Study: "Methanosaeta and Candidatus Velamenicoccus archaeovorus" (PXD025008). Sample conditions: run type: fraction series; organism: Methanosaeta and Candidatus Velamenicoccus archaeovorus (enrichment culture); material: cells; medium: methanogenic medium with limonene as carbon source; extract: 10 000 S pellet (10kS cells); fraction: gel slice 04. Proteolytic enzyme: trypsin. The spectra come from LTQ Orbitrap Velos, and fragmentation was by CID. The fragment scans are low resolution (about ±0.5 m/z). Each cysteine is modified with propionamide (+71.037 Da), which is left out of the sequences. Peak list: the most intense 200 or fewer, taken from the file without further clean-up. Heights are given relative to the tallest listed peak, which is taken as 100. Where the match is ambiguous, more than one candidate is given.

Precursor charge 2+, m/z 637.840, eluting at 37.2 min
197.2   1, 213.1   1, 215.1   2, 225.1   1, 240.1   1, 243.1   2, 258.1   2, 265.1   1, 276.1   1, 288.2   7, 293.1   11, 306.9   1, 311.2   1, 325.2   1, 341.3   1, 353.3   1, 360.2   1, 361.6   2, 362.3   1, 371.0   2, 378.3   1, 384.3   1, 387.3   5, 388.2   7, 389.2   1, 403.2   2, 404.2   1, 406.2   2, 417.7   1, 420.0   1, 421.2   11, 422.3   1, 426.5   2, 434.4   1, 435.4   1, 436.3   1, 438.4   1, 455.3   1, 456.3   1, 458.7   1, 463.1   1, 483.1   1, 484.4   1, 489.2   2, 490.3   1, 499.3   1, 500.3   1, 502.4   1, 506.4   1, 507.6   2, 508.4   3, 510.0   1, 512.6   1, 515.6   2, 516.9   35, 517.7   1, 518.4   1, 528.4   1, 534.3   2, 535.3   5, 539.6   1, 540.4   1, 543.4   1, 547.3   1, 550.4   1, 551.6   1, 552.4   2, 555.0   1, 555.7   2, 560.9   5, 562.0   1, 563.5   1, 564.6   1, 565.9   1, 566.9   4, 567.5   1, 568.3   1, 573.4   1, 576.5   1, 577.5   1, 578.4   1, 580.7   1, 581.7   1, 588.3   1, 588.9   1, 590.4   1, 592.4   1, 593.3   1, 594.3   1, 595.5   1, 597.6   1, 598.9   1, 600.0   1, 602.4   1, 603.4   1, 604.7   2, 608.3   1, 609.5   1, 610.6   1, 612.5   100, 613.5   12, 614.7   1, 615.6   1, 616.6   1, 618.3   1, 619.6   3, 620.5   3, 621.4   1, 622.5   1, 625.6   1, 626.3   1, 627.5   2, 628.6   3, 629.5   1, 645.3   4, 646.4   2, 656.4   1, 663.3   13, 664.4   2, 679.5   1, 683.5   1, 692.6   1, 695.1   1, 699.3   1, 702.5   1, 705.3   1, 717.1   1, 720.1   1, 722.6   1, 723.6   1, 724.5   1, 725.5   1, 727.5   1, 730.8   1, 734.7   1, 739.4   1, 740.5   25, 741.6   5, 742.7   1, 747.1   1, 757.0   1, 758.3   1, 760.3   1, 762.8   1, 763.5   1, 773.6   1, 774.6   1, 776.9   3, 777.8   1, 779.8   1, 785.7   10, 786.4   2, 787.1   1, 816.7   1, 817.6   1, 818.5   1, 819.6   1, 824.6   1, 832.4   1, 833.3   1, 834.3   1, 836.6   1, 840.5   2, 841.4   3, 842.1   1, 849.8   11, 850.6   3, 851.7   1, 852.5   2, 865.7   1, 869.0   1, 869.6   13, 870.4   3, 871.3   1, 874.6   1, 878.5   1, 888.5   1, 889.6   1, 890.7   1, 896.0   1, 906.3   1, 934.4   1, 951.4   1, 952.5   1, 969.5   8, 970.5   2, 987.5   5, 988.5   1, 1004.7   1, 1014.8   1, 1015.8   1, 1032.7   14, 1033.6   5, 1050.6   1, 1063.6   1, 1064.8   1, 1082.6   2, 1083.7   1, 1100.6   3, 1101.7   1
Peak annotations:
mz,ion
288.2,y2
387.3,y3
612.5,y5
740.5,y6
869.6,y7
1032.7,y8
516.9,y8++
243.1,b2
406.2,b3
535.3,b4
663.3,b5
987.5,b8
1100.6,b9
388.2,b3-H2O
645.3,b5-H2O
969.5,b8-H2O
1082.6,b9-H2O
389.2,b3-H2O isotope
613.5,y5 isotope
646.4,b5-H2O isotope
664.4,b5 isotope
741.6,y6 isotope
970.5,b8-H2O isotope
988.5,b8 isotope
1033.6,y8 isotope
1083.7,b9-H2O isotope
1101.7,b9 isotope
Peptide matches:
1. EIYEQPQVLR | high
Modifications: none; Molecular formula: C57H91N15O18; Intensity explained: 59%